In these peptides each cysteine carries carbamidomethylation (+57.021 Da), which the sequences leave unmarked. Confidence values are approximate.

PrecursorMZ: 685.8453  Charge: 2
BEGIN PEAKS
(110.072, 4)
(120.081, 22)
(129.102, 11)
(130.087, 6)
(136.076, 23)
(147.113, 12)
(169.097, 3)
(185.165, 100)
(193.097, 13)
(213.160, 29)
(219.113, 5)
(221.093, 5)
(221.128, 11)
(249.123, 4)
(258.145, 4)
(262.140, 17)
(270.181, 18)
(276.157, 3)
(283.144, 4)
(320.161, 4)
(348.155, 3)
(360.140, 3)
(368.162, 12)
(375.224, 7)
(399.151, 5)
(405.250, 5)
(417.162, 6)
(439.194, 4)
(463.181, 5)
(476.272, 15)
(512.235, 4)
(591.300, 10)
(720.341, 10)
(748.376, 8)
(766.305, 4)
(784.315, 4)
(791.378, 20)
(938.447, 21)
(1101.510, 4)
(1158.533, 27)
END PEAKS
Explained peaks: 120.081 [imm(F)], 129.102 [y1-H2O], 130.087 [y1-NH3], 136.076 [imm(Y)], 147.113 [y1], 185.165 [a2], 193.097 [int GY-CO], 213.160 [b2], 219.113 [int FA], 221.093 [int GY], 262.140 [y2], 270.181 [b3], 320.161 [int VGY], 348.155 [int FAE], 368.162 [int GYF], 375.224 [y3], 417.162 [int AEDT], 463.181 [int FAED], 476.272 [y4], 591.300 [y5], 720.341 [y6], 791.378 [y7], 938.447 [y8], 1101.510 [y9], 1158.533 [y10]
Sequence: LVGYFAEDTIDK
Confidence: 0.99
Alternatives: none found
Formula: C63H95N13O21 | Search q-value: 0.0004

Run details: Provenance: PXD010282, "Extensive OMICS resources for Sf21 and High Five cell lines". The study covers Spodoptera frugiperda and Trichoplusia ni. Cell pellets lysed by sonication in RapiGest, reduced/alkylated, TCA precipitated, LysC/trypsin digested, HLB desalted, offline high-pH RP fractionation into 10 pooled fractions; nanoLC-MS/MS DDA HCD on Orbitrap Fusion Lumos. Experimental condition: strain: Sf21; material: cells; extract: tryptic peptides, high pH reversed-phase prefractionated; method: MaxQuant Andromeda peak list, HCD FTMS. Proteins were subjected to digestion with trypsin. Fragment peaks have been charge-reduced to 1+ wherever their charge could be determined.